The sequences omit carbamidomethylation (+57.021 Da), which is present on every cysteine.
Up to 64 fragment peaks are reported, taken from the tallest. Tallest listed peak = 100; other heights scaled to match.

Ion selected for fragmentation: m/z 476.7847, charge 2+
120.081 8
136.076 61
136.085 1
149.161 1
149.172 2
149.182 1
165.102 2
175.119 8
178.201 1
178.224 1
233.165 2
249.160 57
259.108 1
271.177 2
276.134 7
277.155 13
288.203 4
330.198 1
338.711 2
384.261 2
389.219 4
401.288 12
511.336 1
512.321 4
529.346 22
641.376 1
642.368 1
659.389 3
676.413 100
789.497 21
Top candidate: YLFQLLR
How sure: secure
Close rivals: nothing close
Mods: none
Monoisotopic mass: 951.5542 Da
Order not shown by the fragments: none
Assignments: y1 at 175.119, y2 at 288.203, y3 at 401.288, y4 at 529.346, y5 at 676.413, y5++ at 338.711, y6 at 789.497, b2 at 277.155, y2-NH3 at 271.177, y3-NH3 at 384.261, y4-H2O at 511.336, y4-NH3 at 512.321, y5-NH3 at 659.389, y5-NH3++ at 330.198, a2 at 249.160, internal FQ at 276.134, internal LFQ at 389.219, F immonium at 120.081, Y immonium at 136.076

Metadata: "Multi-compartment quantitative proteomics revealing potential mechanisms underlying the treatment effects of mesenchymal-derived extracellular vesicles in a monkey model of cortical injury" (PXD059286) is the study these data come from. The analysed material came from Macaca mulatta. Sample conditions: material: depleted plasma; health: cortical injury of primary motor cortex; time: 14 days after injury (before second infusion). The peptides result from digestion with trypsin. Instrument = Orbitrap Fusion Lumos; fragmentation = HCD.